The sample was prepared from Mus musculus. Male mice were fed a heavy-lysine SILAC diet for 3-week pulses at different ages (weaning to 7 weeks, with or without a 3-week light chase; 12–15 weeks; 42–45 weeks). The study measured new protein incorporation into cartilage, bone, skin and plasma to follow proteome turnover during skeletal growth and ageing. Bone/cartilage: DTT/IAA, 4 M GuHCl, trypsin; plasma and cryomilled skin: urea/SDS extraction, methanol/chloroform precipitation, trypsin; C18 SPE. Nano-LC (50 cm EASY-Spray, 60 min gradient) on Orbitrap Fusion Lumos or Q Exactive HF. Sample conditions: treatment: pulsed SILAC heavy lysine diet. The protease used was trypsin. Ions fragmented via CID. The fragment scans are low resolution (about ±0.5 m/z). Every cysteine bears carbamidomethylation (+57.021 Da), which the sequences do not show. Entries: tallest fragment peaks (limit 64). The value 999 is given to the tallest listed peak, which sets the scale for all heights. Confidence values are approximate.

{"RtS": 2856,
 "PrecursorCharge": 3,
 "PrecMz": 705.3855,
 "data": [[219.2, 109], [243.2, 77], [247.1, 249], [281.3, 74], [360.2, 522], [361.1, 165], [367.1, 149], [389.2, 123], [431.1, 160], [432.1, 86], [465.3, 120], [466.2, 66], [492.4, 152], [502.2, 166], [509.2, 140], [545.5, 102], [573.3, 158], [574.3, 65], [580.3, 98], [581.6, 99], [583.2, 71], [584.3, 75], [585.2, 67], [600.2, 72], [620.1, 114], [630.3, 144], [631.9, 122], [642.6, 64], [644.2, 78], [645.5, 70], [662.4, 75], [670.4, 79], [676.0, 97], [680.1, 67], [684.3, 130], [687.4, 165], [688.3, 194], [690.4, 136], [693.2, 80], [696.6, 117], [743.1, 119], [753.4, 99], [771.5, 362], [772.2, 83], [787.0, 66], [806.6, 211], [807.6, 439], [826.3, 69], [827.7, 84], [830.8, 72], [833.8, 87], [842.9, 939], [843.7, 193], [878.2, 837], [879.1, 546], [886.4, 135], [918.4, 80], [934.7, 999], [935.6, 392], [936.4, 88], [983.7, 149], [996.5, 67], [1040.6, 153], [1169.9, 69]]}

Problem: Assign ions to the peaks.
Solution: 281.3 y2 +QK[Label:13C(6)]; 465.3 y4 +LA; 580.3 y5 +D; 600.2 y10^2+; 743.1 y13^2+ +GVE; 771.5 y14^2+ +G; 842.9 y16^2+ +AA; 878.2 y17^2+ +A; 247.1 b2 +M[Oxidation]V; 360.2 b3 +L; 431.1 b4 +A; 502.2 b5 +A; 573.3 b6 +A; 630.3 b7 +G; 687.4 b8 +G; 219.2 a2; 934.7 y18^2+ or y8; 361.1 b3 13C; 574.3 b6 13C

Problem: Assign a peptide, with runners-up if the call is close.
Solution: M[Oxidation]VLAAAGGVEHQQLLDLAQK[Label:13C(6)]
Certainty: 0.99

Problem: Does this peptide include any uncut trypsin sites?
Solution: It has none.